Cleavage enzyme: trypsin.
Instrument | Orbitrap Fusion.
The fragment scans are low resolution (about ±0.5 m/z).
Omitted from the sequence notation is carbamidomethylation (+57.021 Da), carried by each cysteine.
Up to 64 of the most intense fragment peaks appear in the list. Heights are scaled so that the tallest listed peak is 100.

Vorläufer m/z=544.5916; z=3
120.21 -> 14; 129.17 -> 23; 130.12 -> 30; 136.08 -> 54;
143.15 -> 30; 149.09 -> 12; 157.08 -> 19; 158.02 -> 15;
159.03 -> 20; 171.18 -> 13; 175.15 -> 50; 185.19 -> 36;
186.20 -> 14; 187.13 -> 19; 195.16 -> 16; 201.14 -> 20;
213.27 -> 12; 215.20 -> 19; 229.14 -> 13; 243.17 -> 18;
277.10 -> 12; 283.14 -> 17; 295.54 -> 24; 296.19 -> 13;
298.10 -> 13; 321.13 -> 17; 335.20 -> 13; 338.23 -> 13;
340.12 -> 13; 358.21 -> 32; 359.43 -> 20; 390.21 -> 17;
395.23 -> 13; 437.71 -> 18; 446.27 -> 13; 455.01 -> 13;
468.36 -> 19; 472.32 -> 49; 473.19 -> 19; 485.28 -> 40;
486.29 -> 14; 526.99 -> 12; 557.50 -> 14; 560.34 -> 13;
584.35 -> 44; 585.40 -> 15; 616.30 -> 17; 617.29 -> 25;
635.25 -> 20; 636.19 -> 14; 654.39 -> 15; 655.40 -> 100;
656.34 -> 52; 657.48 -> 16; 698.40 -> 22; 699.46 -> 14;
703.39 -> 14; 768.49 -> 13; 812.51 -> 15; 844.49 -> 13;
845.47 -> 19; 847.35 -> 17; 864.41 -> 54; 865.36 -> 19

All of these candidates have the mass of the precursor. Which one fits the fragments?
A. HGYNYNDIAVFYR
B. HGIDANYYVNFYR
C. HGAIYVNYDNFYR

A = HGYNYNDIAVFYR.

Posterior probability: 0.99
Peak labels:
y1: 175.15
y2: 338.23
y3: 485.28
y3^2: 243.17
y4: 584.35
y5: 655.40
y6: 768.49
b2: 195.16
b3: 358.21
b4: 472.32
b5: 635.25
b7: 864.41
b5-H2O: 617.29
imm. F: 120.21
imm. Y: 136.08
b4+i: 473.19
y3+i: 486.29
y4+i: 585.40
y5+i: 656.34
b7+i: 865.36